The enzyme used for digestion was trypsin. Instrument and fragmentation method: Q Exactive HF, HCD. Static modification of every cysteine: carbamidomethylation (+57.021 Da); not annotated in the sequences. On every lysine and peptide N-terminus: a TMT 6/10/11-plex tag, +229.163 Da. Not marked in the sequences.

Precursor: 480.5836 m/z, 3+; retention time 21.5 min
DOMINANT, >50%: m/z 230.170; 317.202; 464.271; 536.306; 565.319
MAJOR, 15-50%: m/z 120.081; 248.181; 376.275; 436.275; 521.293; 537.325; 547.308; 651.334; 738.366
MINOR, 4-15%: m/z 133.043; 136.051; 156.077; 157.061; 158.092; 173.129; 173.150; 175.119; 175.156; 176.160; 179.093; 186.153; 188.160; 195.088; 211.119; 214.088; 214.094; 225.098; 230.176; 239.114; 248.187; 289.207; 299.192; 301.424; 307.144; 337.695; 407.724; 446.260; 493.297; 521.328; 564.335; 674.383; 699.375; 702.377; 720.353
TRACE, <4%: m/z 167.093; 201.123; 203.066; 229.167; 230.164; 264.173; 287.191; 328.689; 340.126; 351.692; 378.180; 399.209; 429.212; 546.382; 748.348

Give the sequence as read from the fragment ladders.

The precursor ion at m/z 480.5836 carries charge 3+, so its neutral mass is 1438.729 Da.

Stepping through the y ions from the C-terminus, beginning from water plus a proton (19.018):
y1 376.275: +357.257 = K(+229.16)
y2 536.306: +160.031 = C(+57.02)
y3 651.334: +115.028 = D
y4 738.366: +87.032 = S
What remains between the final y ion and the whole peptide (MH+)? 701.37 = residues not identified by this step

The b ions, taken from the N-terminus, build up from a proton (1.007):
b1 317.202: +316.195 = S with the terminal +229.16
b2 464.271: +147.069 = F
b3 565.319: +101.048 = T
b4 702.377: +137.058 = H

The matched sequence, SFTHSDCK, has a theoretical mass of 1438.728 Da.

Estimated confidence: 99%
Peak assignments: 120.08 is imm(F) | 133.04 is imm(C(cam)) | 203.07 is int(SD) | 211.12 is int(TH-CO) | 225.10 is int(HS) | 230.17 is whole tag | 239.11 is int(TH) | 289.21 is a1 | 317.20 is b1 | 340.13 is int(HSD) | 351.69 is b4(2+) | 376.28 is y1 | 429.21 is y5-H2O(2+) | 436.28 is a2 | 446.26 is b2-H2O | 464.27 is b2 | 536.31 is y2 | 537.33 is a3 | 547.31 is b3-H2O | 565.32 is b3 | 651.33 is y3 | 674.38 is a4 | 702.38 is b4 | 720.35 is y4-H2O | 738.37 is y4